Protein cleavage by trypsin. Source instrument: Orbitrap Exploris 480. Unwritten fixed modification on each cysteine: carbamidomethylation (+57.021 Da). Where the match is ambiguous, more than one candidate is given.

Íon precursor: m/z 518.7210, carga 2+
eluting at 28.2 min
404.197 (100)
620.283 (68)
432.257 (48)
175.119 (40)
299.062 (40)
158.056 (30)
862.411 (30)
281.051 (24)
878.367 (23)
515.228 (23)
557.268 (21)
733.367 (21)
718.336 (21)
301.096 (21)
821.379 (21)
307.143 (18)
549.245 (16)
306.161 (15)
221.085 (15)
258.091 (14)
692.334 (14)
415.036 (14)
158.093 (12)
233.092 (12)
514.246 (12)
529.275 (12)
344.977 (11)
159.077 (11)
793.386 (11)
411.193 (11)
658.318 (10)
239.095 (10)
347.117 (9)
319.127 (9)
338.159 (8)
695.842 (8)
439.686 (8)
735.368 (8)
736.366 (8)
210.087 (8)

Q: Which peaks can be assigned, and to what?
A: b2 159.077; b3-H2O 301.096; y2 307.143; y3 404.197; y6^2 439.686; y4-H2O 514.246; y4-NH3 515.228; y5 718.336; y6 878.367

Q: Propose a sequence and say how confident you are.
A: GTCWQPCK
Confidence: 98%
Apparently also in the isolation window: KERYDEIANEMR, 3+, precursor 518.58. Ions: y1 175.119; y2 306.161; y4 549.245; y5 620.283; b5 692.334; y6 733.367; b6 821.379; y7 862.411